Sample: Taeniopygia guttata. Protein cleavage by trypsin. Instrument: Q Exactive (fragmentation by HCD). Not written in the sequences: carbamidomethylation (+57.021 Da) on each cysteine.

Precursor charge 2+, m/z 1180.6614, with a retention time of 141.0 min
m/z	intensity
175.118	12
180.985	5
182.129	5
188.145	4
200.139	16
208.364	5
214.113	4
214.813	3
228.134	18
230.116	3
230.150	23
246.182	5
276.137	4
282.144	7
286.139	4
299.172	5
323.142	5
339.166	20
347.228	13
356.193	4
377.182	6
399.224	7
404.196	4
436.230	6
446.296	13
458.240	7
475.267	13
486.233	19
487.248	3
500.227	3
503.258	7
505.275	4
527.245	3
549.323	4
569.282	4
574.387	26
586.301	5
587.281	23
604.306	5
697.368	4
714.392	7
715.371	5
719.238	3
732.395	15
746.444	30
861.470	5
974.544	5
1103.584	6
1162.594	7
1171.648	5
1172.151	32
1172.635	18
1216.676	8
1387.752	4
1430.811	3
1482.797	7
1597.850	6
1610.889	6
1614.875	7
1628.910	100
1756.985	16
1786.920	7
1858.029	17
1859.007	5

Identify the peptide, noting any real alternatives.
QVAGFTKPTTIIELDGDKVTVK
Est. probability: 99%
Alternatives: none

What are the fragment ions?
246.182 (y2), 347.228 (y3), 446.296 (y4), 574.387 (y5), 746.444 (y7), 861.470 (y8), 974.544 (y9), 1103.584 (y10), 1216.676 (y11), 1430.811 (y13), 1628.910 (y15), 1756.985 (y16), 1858.029 (y17), 228.134 (b2), 299.172 (b3), 356.193 (b4), 503.258 (b5), 604.306 (b6), 732.395 (b7), 1614.875 (b15), 1786.920 (b17), 1610.889 (y15-H2O), 282.144 (b3-NH3), 339.166 (b4-NH3), 486.233 (b5-NH3), 586.301 (b6-H2O), 587.281 (b6-NH3), 714.392 (b7-H2O), 715.371 (b7-NH3), 1482.797 (b14-NH3), 1597.850 (b15-NH3), 200.139 (a2), 475.267 (a5), 1171.648 (p-H2O++), 1172.151 (p-NH3++), 230.150 (int. TK), 286.139 (int. LDG), 377.182 (int. AGFT)

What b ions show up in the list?
b2, b3, b4, b5, b6, b7, b15 and b17.

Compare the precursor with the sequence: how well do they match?
Using the theoretical m/z of 1180.6572, one obtains an error of +3.5 ppm.

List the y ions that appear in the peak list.
y2, y3, y4, y5, y7, y8, y9, y10, y11, y13, y15, y16 and y17.